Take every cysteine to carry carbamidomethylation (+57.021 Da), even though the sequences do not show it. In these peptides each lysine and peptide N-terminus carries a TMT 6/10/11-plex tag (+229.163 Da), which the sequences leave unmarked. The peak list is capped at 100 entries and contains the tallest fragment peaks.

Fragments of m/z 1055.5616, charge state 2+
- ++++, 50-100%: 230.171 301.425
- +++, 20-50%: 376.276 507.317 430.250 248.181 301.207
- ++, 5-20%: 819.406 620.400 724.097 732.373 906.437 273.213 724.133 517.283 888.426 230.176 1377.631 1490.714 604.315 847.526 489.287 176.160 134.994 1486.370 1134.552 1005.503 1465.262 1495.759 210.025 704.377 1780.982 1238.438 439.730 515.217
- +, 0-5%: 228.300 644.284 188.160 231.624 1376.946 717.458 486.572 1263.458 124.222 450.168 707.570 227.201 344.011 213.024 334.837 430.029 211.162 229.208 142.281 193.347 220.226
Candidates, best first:
1. AESSQSSVEENLLMK, probability 99%
Modifications: only the fixed ones
Chemical formula: C83[13C]8H154N20[15N]2O32S
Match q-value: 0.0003
Source protein: Unconventional myosin-Vb (Myo5b, P21271)
Location: 1045-1059
Organism: Mus musculus
Measured neutral mass: 2109.109 Da
Peak annotations: whole tag 230.171 | y1 376.276 | y2 507.317 | b2 430.250 | b1 301.207 | b6 819.406 | y3 620.400 | b5 732.373 | b7 906.437 | a1 273.213 | b3 517.283 | b7-18 888.426 | b11 1377.631 | b12 1490.714 | b4 604.315 | y5 847.526 | a3 489.287 | b9 1134.552 | b8 1005.503 | a5 704.377

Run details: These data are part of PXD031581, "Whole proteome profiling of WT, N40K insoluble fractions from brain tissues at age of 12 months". Sample origin: Mus musculus. Proteolytic enzyme: trypsin. Fragmentation was carried out by HCD, with Q Exactive HF as the instrument.